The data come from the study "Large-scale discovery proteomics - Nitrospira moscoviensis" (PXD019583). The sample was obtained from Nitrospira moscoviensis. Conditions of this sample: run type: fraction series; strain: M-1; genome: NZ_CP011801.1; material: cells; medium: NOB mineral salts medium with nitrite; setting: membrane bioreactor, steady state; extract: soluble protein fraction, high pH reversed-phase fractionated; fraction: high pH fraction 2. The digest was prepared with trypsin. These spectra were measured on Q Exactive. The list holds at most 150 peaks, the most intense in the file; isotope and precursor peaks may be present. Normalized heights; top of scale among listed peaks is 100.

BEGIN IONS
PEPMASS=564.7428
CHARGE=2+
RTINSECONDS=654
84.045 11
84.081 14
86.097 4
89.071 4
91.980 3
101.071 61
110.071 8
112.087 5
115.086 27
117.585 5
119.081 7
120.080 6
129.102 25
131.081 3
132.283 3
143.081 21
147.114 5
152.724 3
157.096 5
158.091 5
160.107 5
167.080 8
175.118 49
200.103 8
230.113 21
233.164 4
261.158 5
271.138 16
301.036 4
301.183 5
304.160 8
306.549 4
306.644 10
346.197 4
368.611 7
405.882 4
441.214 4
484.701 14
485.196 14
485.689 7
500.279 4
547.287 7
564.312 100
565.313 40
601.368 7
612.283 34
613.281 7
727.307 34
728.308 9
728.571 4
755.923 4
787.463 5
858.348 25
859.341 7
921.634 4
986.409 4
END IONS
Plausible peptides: {"AAQMDGGGHER": "99%"}
Formula: C43H69N17O17S; Calculated mass: 1127.4778 Da; Precursor mass error: -6.0 ppm; Explained intensity: 51%; Bond coverage: 7 of 10
Peak annotations:
101.071 → imm. Q
175.118 → y1
727.307 → y7
612.283 → y6
115.086 → a2
858.348 → y8
143.081 → b2
271.138 → b3
485.196 → y9-NH3^2+
484.701 → y9-H2O^2+
84.045 → imm. E-H2O
306.644 → y6^2+
728.308 → y7 iso1
110.071 → imm. H
304.160 → y2
200.103 → int. AQ
112.087 → imm. R-NH3
158.091 → y1-NH3
986.409 → y9
441.214 → y3